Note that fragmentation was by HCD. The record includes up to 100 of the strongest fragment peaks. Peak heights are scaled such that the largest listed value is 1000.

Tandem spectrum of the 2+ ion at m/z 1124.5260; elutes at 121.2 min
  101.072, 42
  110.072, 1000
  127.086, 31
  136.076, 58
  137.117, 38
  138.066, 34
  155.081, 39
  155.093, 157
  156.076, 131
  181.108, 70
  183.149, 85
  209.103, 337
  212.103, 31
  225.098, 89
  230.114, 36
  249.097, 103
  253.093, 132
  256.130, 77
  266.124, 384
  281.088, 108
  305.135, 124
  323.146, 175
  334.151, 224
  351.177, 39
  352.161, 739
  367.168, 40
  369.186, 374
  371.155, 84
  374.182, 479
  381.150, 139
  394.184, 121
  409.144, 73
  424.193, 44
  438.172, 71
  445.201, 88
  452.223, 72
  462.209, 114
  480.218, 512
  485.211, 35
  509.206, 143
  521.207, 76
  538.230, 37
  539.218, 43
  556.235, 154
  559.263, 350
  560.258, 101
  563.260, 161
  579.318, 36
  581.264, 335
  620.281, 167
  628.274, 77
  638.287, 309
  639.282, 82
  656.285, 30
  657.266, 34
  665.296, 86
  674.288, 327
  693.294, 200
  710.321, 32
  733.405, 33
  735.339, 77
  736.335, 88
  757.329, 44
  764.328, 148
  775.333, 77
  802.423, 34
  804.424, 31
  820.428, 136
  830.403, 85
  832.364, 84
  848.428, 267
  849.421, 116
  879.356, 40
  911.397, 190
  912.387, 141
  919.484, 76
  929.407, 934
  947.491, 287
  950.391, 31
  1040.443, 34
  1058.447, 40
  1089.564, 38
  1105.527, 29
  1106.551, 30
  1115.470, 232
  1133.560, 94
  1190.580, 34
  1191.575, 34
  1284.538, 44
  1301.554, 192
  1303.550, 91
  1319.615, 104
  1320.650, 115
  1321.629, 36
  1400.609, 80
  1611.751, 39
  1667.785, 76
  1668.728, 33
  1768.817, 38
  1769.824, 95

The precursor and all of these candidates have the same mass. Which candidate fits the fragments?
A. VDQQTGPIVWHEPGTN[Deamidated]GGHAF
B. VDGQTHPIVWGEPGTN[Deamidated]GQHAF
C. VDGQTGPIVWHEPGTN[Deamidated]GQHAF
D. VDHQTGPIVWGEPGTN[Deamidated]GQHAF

Candidate D, VDHQTGPIVWGEPGTN[Deamidated]GQHAF.

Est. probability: 0.99
Annotated peaks:
101.072	Q immonium
110.072	H immonium
127.086	int(GP-CO)
155.081	int(GP)
181.108	int(HA-CO)
209.103	int(HA)
212.103	int(QT-H2O)
225.098	int(DH-CO)
230.114	int(QT)
253.093	int(DH)
256.130	int(TGP)
266.124	int(HQ)
323.146	int(GQH)
334.151	b3-H2O
352.161	b3
367.168	int(HQT)
371.155	int(PGTN[Deamidated])
374.182	y3
381.150	int(DHQ)
394.184	int(GQHA)
424.193	int(HQTG)
438.172	int(N[Deamidated]GQH)
452.223	a4
462.209	b4-H2O
480.218	b4
485.211	y4-NH3
521.207	y10-NH3 2+
556.235	int(PGTN[Deamidated]GQ)
559.263	y5
563.260	b5-H2O
581.264	b5
620.281	b6-H2O
638.287	b6
657.266	y6-NH3
674.288	y6
735.339	b7
757.329	y7-H2O
775.333	y7
820.428	a8
830.403	b8-H2O
832.364	y8
848.428	b8
911.397	y9-H2O
912.387	y9-NH3
929.407	y9
947.491	b9
1040.443	y10-H2O
1058.447	y10
1115.470	y11
1133.560	b10
1190.580	b11
1191.575	b11 M+1
1284.538	y12-NH3
1301.554	y12
1319.615	b12
1400.609	y13
1667.785	y16
1768.817	y17